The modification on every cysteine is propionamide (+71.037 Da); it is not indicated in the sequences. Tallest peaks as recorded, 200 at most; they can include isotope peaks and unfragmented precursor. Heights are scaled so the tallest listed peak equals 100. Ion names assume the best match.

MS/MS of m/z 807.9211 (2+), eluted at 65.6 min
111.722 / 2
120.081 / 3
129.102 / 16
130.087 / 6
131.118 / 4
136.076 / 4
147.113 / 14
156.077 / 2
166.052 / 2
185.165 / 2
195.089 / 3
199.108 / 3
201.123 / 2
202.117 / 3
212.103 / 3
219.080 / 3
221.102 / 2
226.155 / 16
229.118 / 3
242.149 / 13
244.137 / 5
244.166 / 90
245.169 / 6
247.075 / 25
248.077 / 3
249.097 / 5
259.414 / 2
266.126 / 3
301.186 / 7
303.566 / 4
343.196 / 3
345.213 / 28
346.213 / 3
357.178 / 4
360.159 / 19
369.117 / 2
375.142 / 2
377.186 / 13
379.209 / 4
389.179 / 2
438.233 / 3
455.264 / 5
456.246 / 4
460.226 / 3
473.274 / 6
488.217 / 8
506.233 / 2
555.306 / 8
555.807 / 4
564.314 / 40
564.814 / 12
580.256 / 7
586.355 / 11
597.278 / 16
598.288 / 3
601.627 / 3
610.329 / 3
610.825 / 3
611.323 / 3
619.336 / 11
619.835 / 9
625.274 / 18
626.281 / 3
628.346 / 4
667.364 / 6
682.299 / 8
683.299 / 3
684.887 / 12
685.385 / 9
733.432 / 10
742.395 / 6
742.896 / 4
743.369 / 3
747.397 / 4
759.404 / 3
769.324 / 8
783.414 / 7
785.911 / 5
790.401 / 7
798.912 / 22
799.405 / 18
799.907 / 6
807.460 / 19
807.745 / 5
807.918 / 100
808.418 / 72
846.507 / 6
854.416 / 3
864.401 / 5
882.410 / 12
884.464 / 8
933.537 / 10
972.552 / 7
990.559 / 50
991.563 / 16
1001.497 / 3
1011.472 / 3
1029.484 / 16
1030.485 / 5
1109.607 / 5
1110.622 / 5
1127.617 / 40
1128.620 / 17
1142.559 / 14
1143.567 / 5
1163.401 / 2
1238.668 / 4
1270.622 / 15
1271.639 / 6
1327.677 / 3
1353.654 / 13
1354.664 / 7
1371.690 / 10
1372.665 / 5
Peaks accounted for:
ion	m/z
imm. F	120.081
y1-H2O	129.102
y1-NH3	130.087
y1	147.113
int. HG	195.089
int. TP	199.108
int. SL	201.123
a2	219.080
y2-H2O	226.155
int. DL	229.118
int. LQ	242.149
y2	244.166
y2 isotope	245.169
b2	247.075
b2 isotope	248.077
int. QH	266.126
int. LQT	343.196
y3	345.213
y3 isotope	346.213
int. DLQ	357.178
b3	360.159
int. LQH	379.209
y4-H2O	455.264
y4-NH3	456.246
a4	460.226
y4	473.274
b4	488.217
b9-H2O++	506.233
y10-H2O++	555.306
y10-H2O++ isotope	555.807
y10++	564.314
y10++ isotope	564.814
y5	586.355
a5	597.278
y11-H2O++	619.336
y11-H2O++ isotope	619.835
b5	625.274
b5 isotope	626.281
y11++	628.346
b6	682.299
b6 isotope	683.299
y12++	684.887
y12++ isotope	685.385
y6	733.432
y13++	742.395
y13++ isotope	742.896
b7	769.324
parent-H2O++	798.912
parent++	807.918
parent++ isotope	808.418
y7	846.507
a8	854.416
b8-H2O	864.401
b8	882.410
y8	933.537
y9-H2O	972.552
y9	990.559
y9 isotope	991.563
b9-H2O	1011.472
b9	1029.484
b9 isotope	1030.485
y10-H2O	1109.607
y10	1127.617
y10 isotope	1128.620
b10	1142.559
b10 isotope	1143.567
y11-NH3	1238.668
b11	1270.622
b12-H2O	1353.654
b12-H2O isotope	1354.664
b12	1371.690
Candidates:
* MDLQHGSLFLQTPK, probability 0.99
Modified residues: none
Chemical formula: C72H115N19O21S
Precursor error: +2.5 ppm
Bond coverage: 13 of 13
Specificity: one end was not made by the enzyme
Stretches of unproven order: none

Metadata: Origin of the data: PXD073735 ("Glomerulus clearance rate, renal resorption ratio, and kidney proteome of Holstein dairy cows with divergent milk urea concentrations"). Sample origin: Bos taurus. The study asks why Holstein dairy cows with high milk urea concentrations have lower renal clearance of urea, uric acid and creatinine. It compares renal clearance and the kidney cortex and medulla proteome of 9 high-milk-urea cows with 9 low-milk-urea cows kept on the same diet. Conditions of this sample: strain: German Holstein; material: kidney cortex and medulla; medium: total mixed ration, 15% crude protein. Peptides were generated by digestion with trypsin. MS instrument: Q Exactive HF.